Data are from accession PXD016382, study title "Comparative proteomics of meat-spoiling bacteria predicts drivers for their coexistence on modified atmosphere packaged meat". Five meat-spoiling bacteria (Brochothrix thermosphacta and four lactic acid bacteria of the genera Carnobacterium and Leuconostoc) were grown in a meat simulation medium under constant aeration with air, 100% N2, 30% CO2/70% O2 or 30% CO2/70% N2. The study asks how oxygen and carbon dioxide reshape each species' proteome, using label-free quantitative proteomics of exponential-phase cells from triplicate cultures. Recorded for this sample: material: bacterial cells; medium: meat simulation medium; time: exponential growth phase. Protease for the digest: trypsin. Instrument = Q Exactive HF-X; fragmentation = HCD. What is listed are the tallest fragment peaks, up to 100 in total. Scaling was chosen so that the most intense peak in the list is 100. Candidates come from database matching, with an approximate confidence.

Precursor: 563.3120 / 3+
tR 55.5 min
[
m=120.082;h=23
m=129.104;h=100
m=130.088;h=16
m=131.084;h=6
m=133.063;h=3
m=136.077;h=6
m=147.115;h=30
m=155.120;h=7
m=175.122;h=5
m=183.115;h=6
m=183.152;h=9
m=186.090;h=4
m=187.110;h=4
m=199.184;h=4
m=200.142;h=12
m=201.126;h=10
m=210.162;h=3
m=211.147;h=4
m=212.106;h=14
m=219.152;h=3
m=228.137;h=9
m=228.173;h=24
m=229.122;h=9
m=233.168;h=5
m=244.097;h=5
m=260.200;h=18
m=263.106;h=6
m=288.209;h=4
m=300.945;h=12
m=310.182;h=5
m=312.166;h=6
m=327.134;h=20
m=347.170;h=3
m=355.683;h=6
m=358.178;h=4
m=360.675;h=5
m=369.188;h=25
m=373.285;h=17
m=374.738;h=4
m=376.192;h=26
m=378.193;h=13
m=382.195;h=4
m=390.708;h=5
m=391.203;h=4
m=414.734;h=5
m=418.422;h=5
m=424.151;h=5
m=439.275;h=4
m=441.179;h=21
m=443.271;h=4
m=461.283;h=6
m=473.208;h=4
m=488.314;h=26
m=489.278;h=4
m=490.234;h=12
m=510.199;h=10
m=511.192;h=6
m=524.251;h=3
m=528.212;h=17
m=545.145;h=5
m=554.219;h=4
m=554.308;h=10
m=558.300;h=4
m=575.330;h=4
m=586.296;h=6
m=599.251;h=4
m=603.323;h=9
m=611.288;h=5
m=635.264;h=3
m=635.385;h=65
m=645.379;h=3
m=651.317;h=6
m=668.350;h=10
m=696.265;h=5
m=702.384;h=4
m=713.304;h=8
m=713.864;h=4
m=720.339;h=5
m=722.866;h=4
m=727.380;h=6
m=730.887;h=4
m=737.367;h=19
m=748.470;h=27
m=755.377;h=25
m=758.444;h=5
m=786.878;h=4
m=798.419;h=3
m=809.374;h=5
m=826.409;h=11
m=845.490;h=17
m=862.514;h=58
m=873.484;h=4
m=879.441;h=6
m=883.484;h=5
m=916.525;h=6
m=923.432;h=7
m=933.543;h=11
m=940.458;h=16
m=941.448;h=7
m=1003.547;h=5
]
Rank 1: KVPNDNSANLFDLIK
Probability correct: 99%
Close rivals: none
Mods: none | Calculated monoisotopic mass: 1686.8941 Da | Precursor mass error: +11.9 ppm | Bonds covered: 11 of 14 | From protein: PTS system mannose-specific EIIAB component (KII88_09040, A0AB35G189) | Residues: 297-311 | Taxon: Leuconostoc gelidum | Precursor neutral mass: 1686.914 Da
Interpreted peaks: {"120.082": "F immonium", "129.104": "y1-H2O+", "130.088": "y1-NH3+", "147.115": "y1+", "186.090": "AN internal", "200.142": "NL-CO internal", "201.126": "DL-CO internal", "210.162": "b2-H2O+", "211.147": "b2-NH3+", "212.106": "PN internal", "228.137": "NL internal", "228.173": "b2+", "229.122": "DL internal", "260.200": "y2+", "263.106": "FD internal", "327.134": "PND internal", "369.188": "b7-H2O++", "373.285": "y3+", "374.738": "y6++", "376.192": "LFD internal", "378.193": "b7++", "439.275": "b4+", "441.179": "PNDN internal", "488.314": "y4+", "489.278": "LFDL internal", "490.234": "NLFD internal", "528.212": "PNDNS internal", "599.251": "PNDNSA internal", "635.385": "y5+", "651.317": "b6-NH3+", "668.350": "b6+", "727.380": "a7+", "730.887": "y13++", "737.367": "b7-H2O+", "748.470": "y6+", "755.377": "b7+", "798.419": "a8+", "826.409": "b8+", "845.490": "y7-NH3+", "862.514": "y7+", "916.525": "y8-NH3+", "923.432": "b9-NH3+", "940.458": "b9+"}